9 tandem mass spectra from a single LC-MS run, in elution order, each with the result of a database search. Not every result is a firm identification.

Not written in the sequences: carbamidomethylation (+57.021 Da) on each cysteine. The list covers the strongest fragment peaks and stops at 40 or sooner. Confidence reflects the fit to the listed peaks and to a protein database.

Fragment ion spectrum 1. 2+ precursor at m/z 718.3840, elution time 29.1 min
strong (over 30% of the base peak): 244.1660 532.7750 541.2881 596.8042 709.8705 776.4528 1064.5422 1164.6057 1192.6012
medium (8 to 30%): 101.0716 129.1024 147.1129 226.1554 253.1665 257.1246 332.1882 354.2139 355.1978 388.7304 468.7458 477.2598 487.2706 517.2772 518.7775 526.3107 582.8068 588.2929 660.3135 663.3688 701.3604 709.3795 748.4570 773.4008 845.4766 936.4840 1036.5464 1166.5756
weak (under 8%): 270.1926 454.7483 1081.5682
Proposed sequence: IRAAGGHLCQQPK
Assignment confidence: firm, 99%
Could also be: none
PTMs: only the fixed ones | Bonds covered: 8 of 12 | Protein's organism: Homo sapiens | Neutral mass: 1434.753 Da
Annotated peaks: Q immonium at 101.0716; y1-H2O+ at 129.1024; y1+ at 147.1129; y2-H2O+ at 226.1554; y2+ at 244.1660; b2-NH3+ at 253.1665; internal QQ at 257.1246; b2+ at 270.1926; b7++ at 332.1882; y3-H2O+ at 354.2139; y3-NH3+ at 355.1978; b8++ at 388.7304; b9++ at 468.7458; b6+ at 526.3107; b10++ at 532.7750; b11-NH3++ at 588.2929; b11++ at 596.8042; y5+ at 660.3135; b7+ at 663.3688; p-H2O++ at 709.3795; p-NH3++ at 709.8705; a8+ at 748.4570; y6+ at 773.4008; b8+ at 776.4528; b9+ at 936.4840; a10+ at 1036.5464; b10+ at 1064.5422; a11+ at 1164.6057; y11+ at 1166.5756; b11+ at 1192.6012

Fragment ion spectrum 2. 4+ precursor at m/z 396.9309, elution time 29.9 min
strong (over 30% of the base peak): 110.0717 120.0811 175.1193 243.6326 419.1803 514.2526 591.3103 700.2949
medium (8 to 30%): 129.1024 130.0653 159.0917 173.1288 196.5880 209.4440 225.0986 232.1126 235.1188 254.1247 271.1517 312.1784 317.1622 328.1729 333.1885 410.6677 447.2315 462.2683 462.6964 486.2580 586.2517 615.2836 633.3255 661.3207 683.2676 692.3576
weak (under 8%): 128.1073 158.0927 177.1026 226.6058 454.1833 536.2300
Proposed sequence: NRGWFSHNCNHR
Assignment confidence: firm, 99%
Could also be: none
PTMs: only the fixed ones | Bonds covered: 9 of 11 | Protein's organism: Homo sapiens | Neutral mass: 1583.694 Da
Annotated peaks: H immonium at 110.0717; F immonium at 120.0811; y1-NH3+ at 158.0927; W immonium at 159.0917; y1+ at 175.1193; internal SH at 225.0986; b2-NH3+ at 254.1247; b2+ at 271.1517; y2+ at 312.1784; b3+ at 328.1729; y6-NH3++ at 410.6677; y6++ at 419.1803; y7-NH3++ at 454.1833; y7++ at 462.6964; a4+ at 486.2580; b4+ at 514.2526; y8++ at 536.2300; y4+ at 586.2517; a5+ at 633.3255; b5+ at 661.3207; y5-NH3+ at 683.2676; y5+ at 700.2949

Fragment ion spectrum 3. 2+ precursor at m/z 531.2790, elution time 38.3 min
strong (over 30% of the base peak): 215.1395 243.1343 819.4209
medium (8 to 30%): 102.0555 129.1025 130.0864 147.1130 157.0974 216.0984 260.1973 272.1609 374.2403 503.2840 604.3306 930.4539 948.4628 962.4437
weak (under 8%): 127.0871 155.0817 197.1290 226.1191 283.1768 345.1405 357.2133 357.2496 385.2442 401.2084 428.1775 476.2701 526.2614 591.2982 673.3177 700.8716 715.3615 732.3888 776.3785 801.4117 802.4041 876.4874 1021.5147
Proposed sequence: LQ[Deamidated]SQTENLK
Assignment confidence: firm, 99%
Could also be: none
PTMs: deamidation on Q2 | Bonds covered: 8 of 8 | Protein's organism: Homo sapiens | Neutral mass: 1060.543 Da
Annotated peaks: E immonium at 102.0555; y1-H2O+ at 129.1025; y1-NH3+ at 130.0864; y1+ at 147.1130; a2+ at 215.1395; internal SQ at 216.0984; b2+ at 243.1343; y2+ at 260.1973; internal Q[Deamidated]SQ at 345.1405; y3-NH3+ at 357.2133; y3+ at 374.2403; y7-H2O++ at 401.2084; y4+ at 503.2840; y5+ at 604.3306; y6-NH3+ at 715.3615; y6+ at 732.3888; y7-H2O+ at 801.4117; y7+ at 819.4209; y8-H2O+ at 930.4539; y8+ at 948.4628

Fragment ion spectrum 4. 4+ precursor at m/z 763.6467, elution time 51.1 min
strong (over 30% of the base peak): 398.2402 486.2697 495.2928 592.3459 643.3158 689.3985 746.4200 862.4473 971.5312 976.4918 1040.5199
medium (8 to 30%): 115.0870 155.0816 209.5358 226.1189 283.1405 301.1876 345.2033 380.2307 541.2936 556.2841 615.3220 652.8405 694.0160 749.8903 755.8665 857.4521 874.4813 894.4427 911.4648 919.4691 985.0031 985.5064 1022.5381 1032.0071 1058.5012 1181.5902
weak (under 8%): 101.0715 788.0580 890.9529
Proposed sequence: SRSPQSPPGKPQGPPPQGGNQPQGPPPPPGK at M+1
Assignment confidence: good, 90%
Could also be: none
PTMs: none | Bonds covered: 18 of 30 | Protein's organism: Homo sapiens | Neutral mass: 3050.558 Da (M+1 peak)
Annotated peaks: Q immonium at 101.0715; internal PG at 155.0816; internal PQ at 226.1189; internal PQG at 283.1405; y3+ at 301.1876; y7++ at 345.2033; y4-H2O+ at 380.2307; y4+ at 398.2402; y10++ at 486.2697; y5+ at 495.2928; b5+ at 556.2841; y6+ at 592.3459; b12-H2O++ at 615.3220; b6+ at 643.3158; b13++ at 652.8405; y7+ at 689.3985; b21+++ at 694.0160; y8+ at 746.4200; b15++ at 749.8903; b24+++ at 788.0580; y9-NH3+ at 857.4521; b17++ at 862.4473; y9+ at 874.4813; b18++ at 890.9529; b9+ at 894.4427; b19++ at 919.4691; y10+ at 971.5312; b20++ at 976.4918; b10+ at 1022.5381; b21-NH3++ at 1032.0071; b21++ at 1040.5199; b24++ at 1181.5902

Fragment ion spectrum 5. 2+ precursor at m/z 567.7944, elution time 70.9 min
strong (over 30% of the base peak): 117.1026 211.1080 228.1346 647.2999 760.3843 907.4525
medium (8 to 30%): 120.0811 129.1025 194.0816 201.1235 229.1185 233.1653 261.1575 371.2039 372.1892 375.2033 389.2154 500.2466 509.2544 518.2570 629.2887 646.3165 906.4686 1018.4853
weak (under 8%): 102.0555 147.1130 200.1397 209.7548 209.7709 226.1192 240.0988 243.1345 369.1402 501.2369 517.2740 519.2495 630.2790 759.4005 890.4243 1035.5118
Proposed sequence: VQFLEQ[Deamidated]QNK
Assignment confidence: firm, 98%
Could also be: none
PTMs: deamidation on Q6 | Bonds covered: 8 of 8 | Protein's organism: Homo sapiens | Neutral mass: 1133.574 Da
Annotated peaks: E immonium at 102.0555; F immonium at 120.0811; y1-H2O+ at 129.1025; y1+ at 147.1130; a2+ at 200.1397; b2-NH3+ at 211.1080; b2+ at 228.1346; internal LE at 243.1345; y2+ at 261.1575; y3-H2O+ at 371.2039; y3-NH3+ at 372.1892; b3+ at 375.2033; y3+ at 389.2154; y4-H2O+ at 500.2466; y8-H2O++ at 509.2544; y4+ at 518.2570; internal FLEQ[Deamidated] at 519.2495; y5-H2O+ at 629.2887; y5-NH3+ at 630.2790; y5+ at 647.2999; y6+ at 760.3843; y7-NH3+ at 890.4243; y7+ at 907.4525; y8-NH3+ at 1018.4853; y8+ at 1035.5118

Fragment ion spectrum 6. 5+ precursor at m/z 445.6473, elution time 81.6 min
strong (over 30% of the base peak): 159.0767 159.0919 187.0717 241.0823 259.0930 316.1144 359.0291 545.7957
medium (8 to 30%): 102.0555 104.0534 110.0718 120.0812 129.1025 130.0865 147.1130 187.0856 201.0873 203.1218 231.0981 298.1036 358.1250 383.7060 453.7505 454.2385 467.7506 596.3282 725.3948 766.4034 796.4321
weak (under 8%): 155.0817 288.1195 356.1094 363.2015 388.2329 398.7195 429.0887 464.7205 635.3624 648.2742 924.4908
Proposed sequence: MVELRHPAVGPIQAHQEALK
Assignment confidence: good, 90%
Could also be: none
PTMs: none | Bonds covered: 8 of 19 | Neutral mass: 2223.200 Da
Annotated peaks: E immonium at 102.0555; M immonium at 104.0534; H immonium at 110.0718; y1-H2O+ at 129.1025; y1-NH3+ at 130.0865; y1+ at 147.1130; a2+ at 203.1218; y6++ at 363.2015; b6++ at 383.7060; y7++ at 398.7195; y8-NH3++ at 454.2385; b8++ at 467.7506; b10++ at 545.7957; y11++ at 596.3282; y6+ at 725.3948; b6+ at 766.4034; y7+ at 796.4321; y8+ at 924.4908

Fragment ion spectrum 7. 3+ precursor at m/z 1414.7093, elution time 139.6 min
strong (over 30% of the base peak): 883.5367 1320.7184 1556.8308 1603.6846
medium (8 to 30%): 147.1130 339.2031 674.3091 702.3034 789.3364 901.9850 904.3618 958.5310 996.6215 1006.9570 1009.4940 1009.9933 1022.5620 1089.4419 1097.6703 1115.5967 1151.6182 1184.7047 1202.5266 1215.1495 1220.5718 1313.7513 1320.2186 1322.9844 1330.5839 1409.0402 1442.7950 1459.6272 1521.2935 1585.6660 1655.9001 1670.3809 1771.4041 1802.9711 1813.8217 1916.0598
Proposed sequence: YLCGAHSDGQLQEGSPIQAWQLFVNEESTIPRSPTVVK
Assignment confidence: firm, 99%
Could also be: none
PTMs: only the fixed ones | Bonds covered: 22 of 37 | Protein's organism: Homo sapiens | Neutral mass: 4241.106 Da
Annotated peaks: y1+ at 147.1130; internal PIQ at 339.2031; a6+ at 674.3091; b6+ at 702.3034; b7+ at 789.3364; y8+ at 883.5367; y16++ at 901.9850; b8+ at 904.3618; y17++ at 958.5310; y9+ at 996.6215; b19++ at 1006.9570; y18++ at 1022.5620; b10+ at 1089.4419; y10+ at 1097.6703; y19++ at 1115.5967; y11+ at 1184.7047; b11+ at 1202.5266; y21++ at 1215.1495; b22++ at 1220.5718; y12+ at 1313.7513; y23++ at 1320.2186; y23++ isotope at 1320.7184; b12+ at 1330.5839; p-NH3+++ at 1409.0402; y13+ at 1442.7950; b13+ at 1459.6272; y14+ at 1556.8308; b15-H2O+ at 1585.6660; b15+ at 1603.6846; y15+ at 1655.9001; y16+ at 1802.9711; b17+ at 1813.8217; y17+ at 1916.0598

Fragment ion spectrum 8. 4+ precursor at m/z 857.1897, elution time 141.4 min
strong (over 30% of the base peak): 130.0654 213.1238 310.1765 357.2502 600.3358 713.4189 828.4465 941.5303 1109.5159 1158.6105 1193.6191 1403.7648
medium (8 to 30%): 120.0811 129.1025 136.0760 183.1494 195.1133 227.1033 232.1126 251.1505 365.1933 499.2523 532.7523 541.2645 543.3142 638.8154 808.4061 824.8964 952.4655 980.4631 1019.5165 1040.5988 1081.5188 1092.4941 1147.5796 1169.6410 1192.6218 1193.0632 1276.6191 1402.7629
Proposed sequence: LHNLNSNWFPAGSK[Acetyl]PFIYQEVIDLGGEPIK
Assignment confidence: fair, 75%
Could also be: [Acetyl]-LHNLNSNWFPAGSKPFIYQEVIDLGGEPIK [speculative, 15%]
Too few site-determining ions to place the modification firmly.
Neutral mass: 3424.730 Da
Annotated peaks for the leading candidate: F immonium at 120.0811; y1-H2O+ at 129.1025; Y immonium at 136.0760; internal EP at 227.1033; b2+ at 251.1505; y3+ at 357.2502; b3+ at 365.1933; y5+ at 543.3142; y6+ at 600.3358; b11-H2O++ at 638.8154; y7+ at 713.4189; y8+ at 828.4465; y9+ at 941.5303; y10+ at 1040.5988; b9-NH3+ at 1109.5159; y11+ at 1169.6410; b11-H2O+ at 1276.6191

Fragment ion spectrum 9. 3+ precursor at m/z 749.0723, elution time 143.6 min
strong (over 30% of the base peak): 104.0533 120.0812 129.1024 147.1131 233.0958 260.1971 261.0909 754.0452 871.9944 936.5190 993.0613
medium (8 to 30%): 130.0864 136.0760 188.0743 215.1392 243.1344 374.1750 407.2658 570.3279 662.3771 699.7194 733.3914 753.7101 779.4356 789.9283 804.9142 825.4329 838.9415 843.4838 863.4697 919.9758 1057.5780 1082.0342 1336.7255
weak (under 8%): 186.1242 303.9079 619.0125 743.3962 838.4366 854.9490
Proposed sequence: MELEGKLEALREYLYFLK
Assignment confidence: firm, 98%
Could also be: none
PTMs: none | Bonds covered: 10 of 17 | Protein's organism: Homo sapiens | Neutral mass: 2244.195 Da
Annotated peaks: M immonium at 104.0533; F immonium at 120.0812; y1-H2O+ at 129.1024; y1-NH3+ at 130.0864; Y immonium at 136.0760; y1+ at 147.1131; internal GK at 186.1242; internal EL-CO at 215.1392; a2+ at 233.0958; internal EL at 243.1344; y2+ at 260.1971; b2+ at 261.0909; b3+ at 374.1750; y3+ at 407.2658; y4+ at 570.3279; y16+++ at 662.3771; p-NH3+++ at 743.3962; y12++ at 779.4356; b14++ at 838.4366; y13++ at 843.4838; y14++ at 871.9944; b15++ at 919.9758; y15++ at 936.5190; y16++ at 993.0613; y17++ at 1057.5780

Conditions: Taxonomy: Homo sapiens. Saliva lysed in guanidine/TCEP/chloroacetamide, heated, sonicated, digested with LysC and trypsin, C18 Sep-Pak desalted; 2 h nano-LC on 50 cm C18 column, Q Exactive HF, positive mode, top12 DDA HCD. Peptides were produced with trypsin as the protease. Precursors were fragmented using HCD.